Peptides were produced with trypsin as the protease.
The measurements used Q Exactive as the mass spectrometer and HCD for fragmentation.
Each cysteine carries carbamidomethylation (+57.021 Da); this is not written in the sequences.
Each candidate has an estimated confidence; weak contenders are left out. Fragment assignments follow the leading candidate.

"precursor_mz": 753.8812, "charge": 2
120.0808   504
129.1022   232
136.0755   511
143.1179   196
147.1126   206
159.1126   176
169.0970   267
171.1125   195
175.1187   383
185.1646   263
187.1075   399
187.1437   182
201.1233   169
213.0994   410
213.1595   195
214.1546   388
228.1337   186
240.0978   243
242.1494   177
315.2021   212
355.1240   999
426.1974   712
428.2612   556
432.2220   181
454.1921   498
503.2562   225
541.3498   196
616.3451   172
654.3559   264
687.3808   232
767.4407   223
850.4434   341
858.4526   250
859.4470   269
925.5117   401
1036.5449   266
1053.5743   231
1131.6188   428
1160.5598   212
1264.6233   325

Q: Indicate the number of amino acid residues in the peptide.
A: 14 residues long.

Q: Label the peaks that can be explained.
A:
213.10,y2
654.36,y6
767.44,y7
925.51,y9
1053.57,y10
240.10,b2
355.12,b3
454.19,b4
1036.54,y10-NH3
426.20,a4

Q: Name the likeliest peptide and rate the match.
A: (pyro)-QQDVQSALTNLIHG - 99%

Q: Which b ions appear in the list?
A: b2, b3 and b4.

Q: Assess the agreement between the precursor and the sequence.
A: Compared with the calculated m/z (753.8810), the error amounts to +0.3 ppm.